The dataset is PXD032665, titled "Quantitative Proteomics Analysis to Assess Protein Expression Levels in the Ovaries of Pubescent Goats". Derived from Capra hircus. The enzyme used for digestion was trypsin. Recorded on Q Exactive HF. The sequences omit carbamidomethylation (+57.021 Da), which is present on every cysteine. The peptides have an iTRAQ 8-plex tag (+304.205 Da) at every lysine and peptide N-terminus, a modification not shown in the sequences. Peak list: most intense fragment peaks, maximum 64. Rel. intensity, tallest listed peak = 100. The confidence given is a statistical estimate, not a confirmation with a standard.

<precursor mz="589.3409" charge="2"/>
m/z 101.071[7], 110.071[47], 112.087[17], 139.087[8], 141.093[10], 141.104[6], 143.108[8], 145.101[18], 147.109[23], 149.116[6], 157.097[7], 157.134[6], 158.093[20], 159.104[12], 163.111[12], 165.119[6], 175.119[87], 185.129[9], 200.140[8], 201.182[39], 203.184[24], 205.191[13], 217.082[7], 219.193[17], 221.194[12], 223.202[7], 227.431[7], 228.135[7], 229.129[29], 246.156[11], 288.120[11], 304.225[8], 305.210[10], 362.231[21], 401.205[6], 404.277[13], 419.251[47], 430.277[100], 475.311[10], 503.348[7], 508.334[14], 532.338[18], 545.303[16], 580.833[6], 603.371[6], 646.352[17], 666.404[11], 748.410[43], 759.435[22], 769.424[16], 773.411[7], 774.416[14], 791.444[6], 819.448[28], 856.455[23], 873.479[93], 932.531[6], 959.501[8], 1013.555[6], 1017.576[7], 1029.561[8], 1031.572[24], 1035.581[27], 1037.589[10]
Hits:
- NLTDAIAR (high)
PTMs: only the fixed ones | Formula: C43[13C]7H88N15[15N]O16 | Calculated mass: 1176.6769 Da | Error: -8.2 ppm | Matched intensity: 43% | Backbone bonds with an ion: 7 of 7 | From protein: Enhancer of mRNA-decapping protein 4 (EDC4, A0A452EYW2) | Species: Capra hircus | Observed mass: 1176.667 Da | Order taken from the database: none
Identified fragments: y1 = 175.119; y2 = 246.156; y4 = 430.277; y5 = 545.303; y6 = 646.352; y7 = 759.435; b1 = 419.251; b2 = 532.338; b4 = 748.410; b5 = 819.448; b6 = 932.531; y1-NH3 = 158.093; y2-NH3 = 229.129; prec-NH3^2 = 580.833; int TDA = 288.120; int LTDA = 401.205; immonium R-NH3 = 112.087; intact tag = 305.210